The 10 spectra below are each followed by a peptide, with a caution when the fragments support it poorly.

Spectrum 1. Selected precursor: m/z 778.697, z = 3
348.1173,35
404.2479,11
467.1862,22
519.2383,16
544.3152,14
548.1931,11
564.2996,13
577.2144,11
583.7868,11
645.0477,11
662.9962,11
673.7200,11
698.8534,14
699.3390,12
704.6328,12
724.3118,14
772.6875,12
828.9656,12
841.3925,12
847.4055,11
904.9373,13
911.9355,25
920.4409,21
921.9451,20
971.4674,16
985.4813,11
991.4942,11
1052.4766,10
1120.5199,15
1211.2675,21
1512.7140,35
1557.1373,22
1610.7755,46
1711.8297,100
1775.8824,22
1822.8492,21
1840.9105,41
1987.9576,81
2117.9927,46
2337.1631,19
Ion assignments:
mz,ion
348.1173,b3+
544.3152,y5+
698.8534,y12++
772.6875,p-H2O+++
847.4055,y15-H2O++
911.9355,y16-NH3++
920.4409,y16++
985.4813,y17-NH3++
991.4942,y9+
1120.5199,y10+
1610.7755,y14+
1711.8297,y15+
1775.8824,y16-CH4SO+
1822.8492,y16-NH3+
2117.9927,y18+
Rank 1: TDMFQTVDLYEGKDM(+15.99)AAVQR
Chance of being right: 0.90
Intensity explained: 46%; From protein: Transgelin (Tagln, P37804); Location: 109-128

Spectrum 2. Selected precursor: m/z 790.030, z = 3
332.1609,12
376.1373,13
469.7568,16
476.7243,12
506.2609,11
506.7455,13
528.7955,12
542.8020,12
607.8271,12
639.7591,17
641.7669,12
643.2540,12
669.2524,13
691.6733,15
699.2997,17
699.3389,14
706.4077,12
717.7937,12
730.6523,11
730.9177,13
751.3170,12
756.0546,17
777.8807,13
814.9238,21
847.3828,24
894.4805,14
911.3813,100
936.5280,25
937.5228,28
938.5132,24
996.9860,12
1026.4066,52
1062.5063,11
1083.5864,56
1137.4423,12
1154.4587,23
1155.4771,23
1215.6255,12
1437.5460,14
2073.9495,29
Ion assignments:
mz,ion
506.2609,y4-CH4SO+
607.8271,b11++
643.2540,y10++
699.2997,y5+
777.8807,b14++
847.3828,y7-CH4SO+
911.3813,y7+
936.5280,b9+
1026.4066,y8+
1083.5864,b10+
1137.4423,y9-NH3+
1154.4587,y9+
Rank 1: ILAHLTGTEFMQDPDEEFM(+15.99)K
Chance of being right: 0.90
Intensity explained: 46%; From protein: PDZ and LIM domain protein 7 (Pdlim7, Q3TJD7); Location: 169-188

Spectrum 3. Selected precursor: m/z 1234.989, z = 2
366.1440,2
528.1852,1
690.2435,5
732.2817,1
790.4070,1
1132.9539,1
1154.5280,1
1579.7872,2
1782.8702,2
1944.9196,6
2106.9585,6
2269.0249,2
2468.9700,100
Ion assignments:
mz,ion
1132.9539,y20++
2468.9700,p+
Rank 1: GFSLDQSGASC(+57.02)EDVDEC(+57.02)EGNHR
Chance of being right: 0.60
Alternative assignments: another sequence or form (prob. 0.40)

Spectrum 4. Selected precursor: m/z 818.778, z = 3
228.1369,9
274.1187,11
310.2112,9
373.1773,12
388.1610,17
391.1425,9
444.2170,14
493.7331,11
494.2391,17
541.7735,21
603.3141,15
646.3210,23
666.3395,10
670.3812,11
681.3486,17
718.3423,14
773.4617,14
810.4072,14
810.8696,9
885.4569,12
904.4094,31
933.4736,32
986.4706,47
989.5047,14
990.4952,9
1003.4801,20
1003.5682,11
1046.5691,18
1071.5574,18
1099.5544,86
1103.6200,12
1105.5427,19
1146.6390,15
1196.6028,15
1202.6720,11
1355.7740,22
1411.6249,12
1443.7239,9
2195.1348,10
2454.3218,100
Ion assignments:
mz,ion
310.2112,internal PIV
493.7331,b8++
541.7735,b9-NH3++
773.4617,y7+
933.4736,y8+
986.4706,b8+
1046.5691,y9+
1071.5574,a9+
1099.5544,b9+
1196.6028,b10+
1355.7740,y12+
2195.1348,b19+
2454.3218,p+
Rank 1: DLVRVC(+57.02)ENIPIVLC(+57.02)GNKVDIK
Chance of being right: 0.90
Intensity explained: 52%; From protein: GTP-binding nuclear protein Ran (Ran, P62827); Location: 107-127

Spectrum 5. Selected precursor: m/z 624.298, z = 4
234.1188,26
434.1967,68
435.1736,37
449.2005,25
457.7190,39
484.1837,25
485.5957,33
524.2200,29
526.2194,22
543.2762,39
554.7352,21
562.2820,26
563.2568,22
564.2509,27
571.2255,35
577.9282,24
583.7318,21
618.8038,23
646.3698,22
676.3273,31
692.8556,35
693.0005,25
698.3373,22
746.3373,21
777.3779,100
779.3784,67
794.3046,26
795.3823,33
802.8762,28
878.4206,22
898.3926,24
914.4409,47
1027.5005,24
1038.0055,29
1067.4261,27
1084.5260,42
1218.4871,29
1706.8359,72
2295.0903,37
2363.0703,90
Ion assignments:
mz,ion
434.1967,y4+
449.2005,y8-NH3++
457.7190,y8++
676.3273,y6+
777.3779,y7+
914.4409,y8+
1027.5005,y9+
1038.0055,y17-NH3++
1084.5260,y10+
1706.8359,y14+
2363.0703,y20-H2O+
Rank 1: LSSDQEQHWWIGLHTLESDGR
Chance of being right: 0.90
Intensity explained: 41%; From protein: C-type mannose receptor 2 (Mrc2, Q64449); Location: 878-898

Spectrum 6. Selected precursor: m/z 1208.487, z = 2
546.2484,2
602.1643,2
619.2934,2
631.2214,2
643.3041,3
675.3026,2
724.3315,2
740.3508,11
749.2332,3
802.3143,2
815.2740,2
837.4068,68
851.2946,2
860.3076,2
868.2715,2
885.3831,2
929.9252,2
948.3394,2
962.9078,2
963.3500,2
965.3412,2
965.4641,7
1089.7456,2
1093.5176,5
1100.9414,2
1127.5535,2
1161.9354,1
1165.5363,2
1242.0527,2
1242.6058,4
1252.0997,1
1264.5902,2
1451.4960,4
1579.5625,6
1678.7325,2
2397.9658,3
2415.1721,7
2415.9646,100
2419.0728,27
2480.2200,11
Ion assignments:
mz,ion
546.2484,y5+
643.3041,y6+
740.3508,y7+
749.2332,b7+
837.4068,y8+
963.3500,b9+
965.4641,y9+
1093.5176,y10+
1100.9414,y19++
1451.4960,b13+
1579.5625,b14+
2415.9646,p+
Rank 1: GSAC(+57.02)EEDVDEC(+57.02)AQQPPPC(+57.02)GPGR
Chance of being right: 0.90
Intensity explained: 69%; From protein: Latent-transforming growth factor beta-binding protein 4 (Ltbp4, Q8K4G1); Location: 747-768

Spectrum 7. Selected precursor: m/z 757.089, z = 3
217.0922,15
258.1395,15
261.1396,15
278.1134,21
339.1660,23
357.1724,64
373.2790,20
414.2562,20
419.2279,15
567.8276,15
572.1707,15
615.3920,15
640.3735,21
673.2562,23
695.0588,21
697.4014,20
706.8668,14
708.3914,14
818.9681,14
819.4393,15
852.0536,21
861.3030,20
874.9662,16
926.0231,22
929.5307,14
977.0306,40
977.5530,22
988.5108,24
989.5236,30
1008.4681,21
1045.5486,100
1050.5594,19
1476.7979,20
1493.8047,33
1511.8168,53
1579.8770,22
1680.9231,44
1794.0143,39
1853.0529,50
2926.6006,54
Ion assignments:
mz,ion
419.2279,b4+
640.3735,y6+
697.4014,y7+
926.0231,y18++
1579.8770,y15+
1680.9231,y16+
1794.0143,y17+
Rank 1: GLFTGLTPRLC(+57.02)SGVLGTVVHGK
Chance of being right: 0.90
Intensity explained: 17%; From protein: Mitochondrial carrier homolog 2 (Mtch2, Q791V5); Location: 69-90

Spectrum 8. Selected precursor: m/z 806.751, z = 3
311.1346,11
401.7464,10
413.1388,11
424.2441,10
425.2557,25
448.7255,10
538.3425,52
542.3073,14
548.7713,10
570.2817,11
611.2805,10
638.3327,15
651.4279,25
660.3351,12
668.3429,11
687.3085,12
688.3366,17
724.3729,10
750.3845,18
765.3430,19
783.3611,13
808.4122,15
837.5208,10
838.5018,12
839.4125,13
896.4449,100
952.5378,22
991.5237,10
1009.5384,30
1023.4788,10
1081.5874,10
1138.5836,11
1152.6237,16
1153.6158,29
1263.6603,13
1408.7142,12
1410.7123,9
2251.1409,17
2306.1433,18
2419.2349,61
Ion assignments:
mz,ion
425.2557,y3+
448.7255,b9++
538.3425,y4+
651.4279,y5+
660.3351,b13-H2O++
724.3729,b7+
837.5208,y6+
896.4449,b9+
952.5378,y7+
991.5237,b10-H2O+
1009.5384,b10+
1081.5874,y8+
1138.5836,b11+
1152.6237,y9+
1263.6603,y10-NH3+
Rank 1: LGHSELSTALEQAEDWLLHLR
Chance of being right: 0.98
Intensity explained: 48%; From protein: Dysferlin (Dysf, Q9ESD7); Location: 770-790

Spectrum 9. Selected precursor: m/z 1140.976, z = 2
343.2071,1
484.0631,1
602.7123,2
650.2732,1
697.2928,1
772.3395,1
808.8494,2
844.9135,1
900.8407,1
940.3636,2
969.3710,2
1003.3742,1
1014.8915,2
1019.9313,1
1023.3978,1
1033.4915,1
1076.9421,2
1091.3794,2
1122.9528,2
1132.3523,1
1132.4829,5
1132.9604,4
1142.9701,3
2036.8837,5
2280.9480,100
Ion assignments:
mz,ion
808.8494,y16++
1023.3978,b20-H2O++
1091.3794,b9+
1132.4829,p-NH3++
2036.8837,y20+
2280.9480,p+
Rank 1: EDAGEYEC(+57.02)HASNSQGQASAAAK
Chance of being right: 0.60
Alternative assignments: another sequence or form (prob. 0.40)

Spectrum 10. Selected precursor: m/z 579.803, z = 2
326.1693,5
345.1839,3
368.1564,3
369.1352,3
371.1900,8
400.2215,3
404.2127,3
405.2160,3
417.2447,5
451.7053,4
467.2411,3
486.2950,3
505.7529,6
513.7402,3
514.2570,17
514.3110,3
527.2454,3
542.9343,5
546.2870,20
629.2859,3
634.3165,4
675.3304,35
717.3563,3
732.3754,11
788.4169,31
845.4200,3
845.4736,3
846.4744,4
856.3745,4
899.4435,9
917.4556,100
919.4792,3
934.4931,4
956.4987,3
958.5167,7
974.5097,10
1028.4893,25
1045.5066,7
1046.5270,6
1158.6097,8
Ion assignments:
mz,ion
371.1900,b3+
400.2215,y3-NH3+
417.2447,y3+
514.2570,y8-H2O++
546.2870,y4+
675.3304,y5+
788.4169,y6+
899.4435,y7-H2O+
917.4556,y7+
1028.4893,y8-NH3+
1045.5066,y8+
Rank 1: LQEIEELER
Chance of being right: 0.98
Intensity explained: 68%; From protein: SRSF protein kinase 2 (Srpk2, O54781); Location: 285-293

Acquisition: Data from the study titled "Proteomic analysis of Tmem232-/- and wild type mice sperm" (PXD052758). The material is from Mus musculus. The digesting enzyme was trypsin. The instrument used was timsTOF Pro. The peak lists were processed by MaxQuant, which moves fragments of known charge to their 1+ m/z.